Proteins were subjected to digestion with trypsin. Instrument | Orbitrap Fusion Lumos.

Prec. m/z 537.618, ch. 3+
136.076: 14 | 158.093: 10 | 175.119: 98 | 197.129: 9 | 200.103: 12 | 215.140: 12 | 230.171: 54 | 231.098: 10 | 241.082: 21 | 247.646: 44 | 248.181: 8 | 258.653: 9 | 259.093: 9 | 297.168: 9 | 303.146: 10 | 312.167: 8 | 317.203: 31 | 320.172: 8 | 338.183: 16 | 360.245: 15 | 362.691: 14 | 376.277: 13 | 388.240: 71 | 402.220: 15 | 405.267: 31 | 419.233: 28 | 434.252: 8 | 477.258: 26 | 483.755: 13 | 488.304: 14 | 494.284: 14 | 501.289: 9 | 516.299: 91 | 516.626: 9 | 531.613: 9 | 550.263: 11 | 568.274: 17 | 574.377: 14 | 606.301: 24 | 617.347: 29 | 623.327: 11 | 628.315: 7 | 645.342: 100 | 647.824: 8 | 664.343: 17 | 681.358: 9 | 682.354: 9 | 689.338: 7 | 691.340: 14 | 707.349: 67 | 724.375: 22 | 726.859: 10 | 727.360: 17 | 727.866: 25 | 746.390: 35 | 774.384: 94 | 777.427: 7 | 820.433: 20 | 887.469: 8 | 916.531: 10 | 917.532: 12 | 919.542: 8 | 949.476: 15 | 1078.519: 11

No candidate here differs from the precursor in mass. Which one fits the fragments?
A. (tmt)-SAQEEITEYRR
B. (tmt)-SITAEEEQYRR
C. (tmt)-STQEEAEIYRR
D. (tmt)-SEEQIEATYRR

Best fit: A
The matched b and y ions number 16 for A, 5 for B, 5 for C and 5 for D.

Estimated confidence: high, 99%
Peak identities: 136.076 -> immonium Y, 158.093 -> y_1-NH3+, 175.119 -> y_1+, 197.129 -> internal IT-H2O, 200.103 -> internal AQ, 215.140 -> internal IT, 230.171 -> cleaved tag, 231.098 -> internal TE, 241.082 -> internal EE-H2O, 247.646 -> y_3++, 259.093 -> internal EE, 312.167 -> y_4++, 317.203 -> b_1+, 320.172 -> internal YR, 360.245 -> a_2+, 362.691 -> y_5++, 388.240 -> b_2+, 419.233 -> y_6++, 477.258 -> y_3-NH3+, 483.755 -> y_7++, 488.304 -> a_3+, 494.284 -> y_3+, 516.299 -> b_3+, 531.613 -> precursor-H2O+++, 550.263 -> internal TEYR, 606.301 -> y_4-NH3+, 617.347 -> a_4+, 623.327 -> y_4+, 628.315 -> b_4-NH3+, 645.342 -> b_4+, 647.824 -> y_10++, 707.349 -> y_5-NH3+, 724.375 -> y_5+, 746.390 -> a_5+, 774.384 -> b_5+, 820.433 -> y_6-NH3+, 887.469 -> b_6+, 949.476 -> y_7-NH3+, 1078.519 -> y_8-NH3+